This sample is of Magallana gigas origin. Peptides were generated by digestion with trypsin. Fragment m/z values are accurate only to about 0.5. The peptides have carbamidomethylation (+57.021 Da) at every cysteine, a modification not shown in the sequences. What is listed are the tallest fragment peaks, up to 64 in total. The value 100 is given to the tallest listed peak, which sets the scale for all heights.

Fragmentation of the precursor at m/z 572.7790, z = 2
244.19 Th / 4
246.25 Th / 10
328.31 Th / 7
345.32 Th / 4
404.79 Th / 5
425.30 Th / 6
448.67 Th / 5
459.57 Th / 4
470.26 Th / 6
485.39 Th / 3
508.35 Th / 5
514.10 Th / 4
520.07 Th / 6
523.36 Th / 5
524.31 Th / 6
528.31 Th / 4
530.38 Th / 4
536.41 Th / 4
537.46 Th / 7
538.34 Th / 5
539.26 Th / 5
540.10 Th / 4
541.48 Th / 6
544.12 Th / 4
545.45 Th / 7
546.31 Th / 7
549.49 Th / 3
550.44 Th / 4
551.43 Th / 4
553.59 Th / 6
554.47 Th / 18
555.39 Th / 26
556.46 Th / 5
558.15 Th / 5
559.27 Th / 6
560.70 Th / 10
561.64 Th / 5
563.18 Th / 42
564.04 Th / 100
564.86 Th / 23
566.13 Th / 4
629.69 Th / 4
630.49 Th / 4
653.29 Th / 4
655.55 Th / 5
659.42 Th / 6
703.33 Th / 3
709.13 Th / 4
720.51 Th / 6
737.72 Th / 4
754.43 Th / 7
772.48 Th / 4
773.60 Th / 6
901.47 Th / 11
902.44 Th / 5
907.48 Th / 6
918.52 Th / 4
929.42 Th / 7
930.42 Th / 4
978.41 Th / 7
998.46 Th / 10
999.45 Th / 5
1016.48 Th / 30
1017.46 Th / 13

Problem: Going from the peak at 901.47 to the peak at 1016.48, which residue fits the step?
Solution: Spacing 115.01 -> aspartate (D), residue mass 115.03.

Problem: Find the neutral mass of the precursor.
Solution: Using (m/z − 1.00728) × 2, the mass is 1143.543 Da.

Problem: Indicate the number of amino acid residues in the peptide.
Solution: Length: 9 residues.

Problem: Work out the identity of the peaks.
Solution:
- 425.30: y3
- 524.31: y4
- 653.29: y5
- 754.43: y6
- 901.47: y7
- 1016.48: y8
- 720.51: b6
- 998.46: b8
- 703.33: b6-NH3
- 564.04: p-H2O^2+
- 902.44: y7 iso1
- 1017.46: y8 iso1

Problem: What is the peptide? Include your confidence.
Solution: KDFTEVYDK
Confidence: 99%
Alternatives: none in contention

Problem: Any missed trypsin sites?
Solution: Missed cleavage count: 1; located after K1.

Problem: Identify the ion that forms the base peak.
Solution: m/z 564.04 is labelled p-H2O^2+, which refers to the whole peptide after loss of water.

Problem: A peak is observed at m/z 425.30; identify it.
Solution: m/z 425.30: y3, the last 3 residues (YDK), charge 1+.

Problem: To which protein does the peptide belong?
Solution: Sulfhydryl light chain (CGI_10025417, K1PT39), residues 50 to 58.